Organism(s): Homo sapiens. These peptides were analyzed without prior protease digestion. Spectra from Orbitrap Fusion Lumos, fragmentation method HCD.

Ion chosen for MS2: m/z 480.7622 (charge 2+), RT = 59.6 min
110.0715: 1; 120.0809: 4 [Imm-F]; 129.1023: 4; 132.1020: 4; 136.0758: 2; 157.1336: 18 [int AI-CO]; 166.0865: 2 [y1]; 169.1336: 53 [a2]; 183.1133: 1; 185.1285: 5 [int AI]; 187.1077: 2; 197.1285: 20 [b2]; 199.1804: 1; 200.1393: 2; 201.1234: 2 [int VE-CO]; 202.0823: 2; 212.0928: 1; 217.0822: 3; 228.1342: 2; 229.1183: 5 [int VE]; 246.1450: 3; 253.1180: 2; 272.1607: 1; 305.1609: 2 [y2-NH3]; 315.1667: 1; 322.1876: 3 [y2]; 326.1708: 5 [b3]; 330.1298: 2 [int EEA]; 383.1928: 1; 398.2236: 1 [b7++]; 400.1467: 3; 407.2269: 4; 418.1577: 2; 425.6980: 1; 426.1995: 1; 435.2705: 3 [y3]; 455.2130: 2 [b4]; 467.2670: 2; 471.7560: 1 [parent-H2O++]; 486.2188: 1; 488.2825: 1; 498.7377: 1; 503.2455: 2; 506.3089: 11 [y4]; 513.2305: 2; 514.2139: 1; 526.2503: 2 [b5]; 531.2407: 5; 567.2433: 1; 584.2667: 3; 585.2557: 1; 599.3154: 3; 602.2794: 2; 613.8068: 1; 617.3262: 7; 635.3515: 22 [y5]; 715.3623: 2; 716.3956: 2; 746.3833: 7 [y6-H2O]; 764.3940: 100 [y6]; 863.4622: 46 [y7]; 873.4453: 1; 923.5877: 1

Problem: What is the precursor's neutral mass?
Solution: 959.510 Da = 2 × (m/z − 1.00728).

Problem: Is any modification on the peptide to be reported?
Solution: None.

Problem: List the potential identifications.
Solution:
1. PVEEAIRF (confidence 0.99)

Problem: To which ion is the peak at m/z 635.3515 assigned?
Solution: m/z 635.3515 = y5; the last 5 residues (EAIRF), charge 1+.